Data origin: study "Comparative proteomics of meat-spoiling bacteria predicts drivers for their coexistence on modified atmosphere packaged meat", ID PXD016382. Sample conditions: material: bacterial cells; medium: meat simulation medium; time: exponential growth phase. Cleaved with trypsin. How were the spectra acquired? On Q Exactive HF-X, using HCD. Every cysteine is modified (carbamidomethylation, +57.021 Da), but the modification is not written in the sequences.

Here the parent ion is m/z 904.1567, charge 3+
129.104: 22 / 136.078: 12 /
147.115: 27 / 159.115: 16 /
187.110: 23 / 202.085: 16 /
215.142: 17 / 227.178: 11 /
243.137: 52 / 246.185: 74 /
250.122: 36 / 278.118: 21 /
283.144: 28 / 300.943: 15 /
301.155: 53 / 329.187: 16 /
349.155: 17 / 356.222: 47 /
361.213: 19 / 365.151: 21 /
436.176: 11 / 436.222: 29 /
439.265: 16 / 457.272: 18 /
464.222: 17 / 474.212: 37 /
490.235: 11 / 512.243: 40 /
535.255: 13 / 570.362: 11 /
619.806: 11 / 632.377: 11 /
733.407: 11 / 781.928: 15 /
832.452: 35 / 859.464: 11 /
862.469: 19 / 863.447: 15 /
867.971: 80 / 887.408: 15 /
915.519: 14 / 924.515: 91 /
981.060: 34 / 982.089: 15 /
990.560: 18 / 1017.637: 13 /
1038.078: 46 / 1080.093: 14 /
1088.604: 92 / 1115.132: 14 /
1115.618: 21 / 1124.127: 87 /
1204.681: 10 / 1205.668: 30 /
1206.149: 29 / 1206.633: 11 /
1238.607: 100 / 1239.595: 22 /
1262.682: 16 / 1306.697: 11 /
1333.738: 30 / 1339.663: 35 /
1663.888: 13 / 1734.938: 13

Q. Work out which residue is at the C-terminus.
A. Lysine, written K.

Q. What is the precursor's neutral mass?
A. Neutral mass = 3 × (m/z − 1.00728) = 2709.448 Da.

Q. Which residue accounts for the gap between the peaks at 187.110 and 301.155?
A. Peak-to-peak difference 114.045; matches asparagine (N), residue mass 114.043.

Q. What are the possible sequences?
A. VSNYATNLLATTQETLKETTGLDVK
Confidence: secure
Other contenders: none found

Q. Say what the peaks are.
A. 129.104 [y1-H2O] | 136.078 [Y immonium] | 147.115 [y1] | 159.115 [a2] | 187.110 [b2] | 202.085 [int. SN] | 215.142 [int. TL] | 227.178 [int. LL] | 246.185 [y2] | 250.122 [int. NY-CO] | 278.118 [int. NY] | 283.144 [b3-H2O] | 301.155 [b3] | 329.187 [int. TNL] | 349.155 [int. NYA] | 361.213 [y3] | 365.151 [int. SNY] | 436.222 [a4] | 457.272 [y4-NH3] | 464.222 [b4] | 535.255 [b5] | 781.928 [y14++] | 832.452 [y15++] | 859.464 [y16-NH3++] | 862.469 [y8] | 867.971 [y16++] | 924.515 [y17++] | 981.060 [y18++] | 990.560 [y9] | 1038.078 [y19++] | 1080.093 [y20-NH3++] | 1088.604 [y20++] | 1115.618 [y21-NH3++] | 1124.127 [y21++] | 1262.682 [y23++] | 1333.738 [y12] | 1663.888 [y15] | 1734.938 [y16]